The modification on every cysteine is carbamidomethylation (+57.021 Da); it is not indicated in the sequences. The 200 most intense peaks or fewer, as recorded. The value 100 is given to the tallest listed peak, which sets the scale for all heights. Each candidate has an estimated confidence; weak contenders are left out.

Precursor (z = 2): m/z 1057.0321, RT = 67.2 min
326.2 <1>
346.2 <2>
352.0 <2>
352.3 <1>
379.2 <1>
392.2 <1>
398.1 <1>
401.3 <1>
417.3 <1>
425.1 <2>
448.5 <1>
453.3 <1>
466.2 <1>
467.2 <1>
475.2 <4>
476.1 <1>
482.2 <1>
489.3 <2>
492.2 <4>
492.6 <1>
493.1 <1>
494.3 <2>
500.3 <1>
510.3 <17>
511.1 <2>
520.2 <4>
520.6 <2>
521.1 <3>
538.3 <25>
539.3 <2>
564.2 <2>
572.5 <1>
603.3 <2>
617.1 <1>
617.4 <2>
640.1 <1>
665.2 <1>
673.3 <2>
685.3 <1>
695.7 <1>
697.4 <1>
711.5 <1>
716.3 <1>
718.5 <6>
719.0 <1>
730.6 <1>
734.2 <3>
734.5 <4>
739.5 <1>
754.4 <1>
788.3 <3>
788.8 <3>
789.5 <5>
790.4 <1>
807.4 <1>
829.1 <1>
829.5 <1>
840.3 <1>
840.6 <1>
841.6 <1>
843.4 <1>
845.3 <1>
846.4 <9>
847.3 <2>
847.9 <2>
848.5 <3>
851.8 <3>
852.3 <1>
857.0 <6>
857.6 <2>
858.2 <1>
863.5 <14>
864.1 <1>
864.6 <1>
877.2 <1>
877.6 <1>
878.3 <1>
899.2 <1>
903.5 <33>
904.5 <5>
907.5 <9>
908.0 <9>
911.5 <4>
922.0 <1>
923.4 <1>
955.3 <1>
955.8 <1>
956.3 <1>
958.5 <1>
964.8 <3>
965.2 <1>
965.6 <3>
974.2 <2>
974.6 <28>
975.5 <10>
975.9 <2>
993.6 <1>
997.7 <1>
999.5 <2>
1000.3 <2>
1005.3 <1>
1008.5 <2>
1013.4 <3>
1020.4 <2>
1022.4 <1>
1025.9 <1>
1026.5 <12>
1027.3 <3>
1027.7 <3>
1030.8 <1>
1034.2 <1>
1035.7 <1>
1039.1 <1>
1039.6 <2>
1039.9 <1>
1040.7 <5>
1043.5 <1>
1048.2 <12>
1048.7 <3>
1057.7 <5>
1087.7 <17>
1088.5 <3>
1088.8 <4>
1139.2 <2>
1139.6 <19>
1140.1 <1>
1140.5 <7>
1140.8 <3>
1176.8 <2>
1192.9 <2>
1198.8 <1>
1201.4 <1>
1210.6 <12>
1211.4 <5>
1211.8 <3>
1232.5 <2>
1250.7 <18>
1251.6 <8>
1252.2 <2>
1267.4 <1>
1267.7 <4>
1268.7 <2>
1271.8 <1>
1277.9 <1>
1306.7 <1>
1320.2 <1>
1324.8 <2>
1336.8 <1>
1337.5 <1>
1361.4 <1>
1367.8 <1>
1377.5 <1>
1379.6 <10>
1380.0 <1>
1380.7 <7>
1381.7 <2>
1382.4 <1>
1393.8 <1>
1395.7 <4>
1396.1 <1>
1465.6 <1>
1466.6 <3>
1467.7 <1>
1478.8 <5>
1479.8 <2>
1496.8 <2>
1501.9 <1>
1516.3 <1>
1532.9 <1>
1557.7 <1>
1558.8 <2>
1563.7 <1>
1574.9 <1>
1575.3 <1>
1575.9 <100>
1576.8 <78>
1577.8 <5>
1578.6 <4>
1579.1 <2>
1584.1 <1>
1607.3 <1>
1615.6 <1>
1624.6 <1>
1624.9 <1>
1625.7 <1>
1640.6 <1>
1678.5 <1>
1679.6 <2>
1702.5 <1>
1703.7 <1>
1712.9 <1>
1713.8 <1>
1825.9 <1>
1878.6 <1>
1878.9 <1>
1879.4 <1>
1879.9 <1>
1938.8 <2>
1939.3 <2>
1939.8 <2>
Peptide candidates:
#1 LADTHPVEYIAGGATQNSIR, probability 99%
Share of listed intensity explained: 63% | Bonds covered: 13 of 19 | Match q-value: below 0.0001 | Protein's organism: Prymnesium parvum | Order not shown by the fragments: L1-D3, P6-V7, N17-R20
Peak assignments: y4 489.3, a5 510.3, b5-H2O 520.2, b5 538.3, b5 M+1 539.3, y6 718.5, b7 734.5, y7 789.5, y7 M+1 790.4, y8 846.4, y8 M+1 847.3, y16 2+ 857.0, b8 863.5, y9 903.5, y9 M+1 904.5, y17 2+ 907.5, y10 974.6, y10 M+1 975.5, b9 1026.5, p-H2O 2+ 1048.2, y11 1087.7, y11 M+1 1088.5, b10 1139.6, b11 1210.6, y12 1250.7, y12 M+1 1251.6, b12 1267.7, b12 M+1 1268.7, b13 1324.8, y13 1379.6, b14 1395.7, b15 1496.8, y15-NH3 1558.8, y15 1575.9, y15 M+1 1576.8

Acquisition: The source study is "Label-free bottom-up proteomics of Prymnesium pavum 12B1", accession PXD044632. Sample organism: Prymnesium parvum. Conditions of this sample: strain: 12B1; material: lyophilized cell pellet; extract: tryptic peptides (urea/SDS lysate). Enzyme used for proteolysis: trypsin. Spectra were recorded on Orbitrap Fusion using CID fragmentation. Fragments were measured at unit resolution, so match them within 0.5 m/z.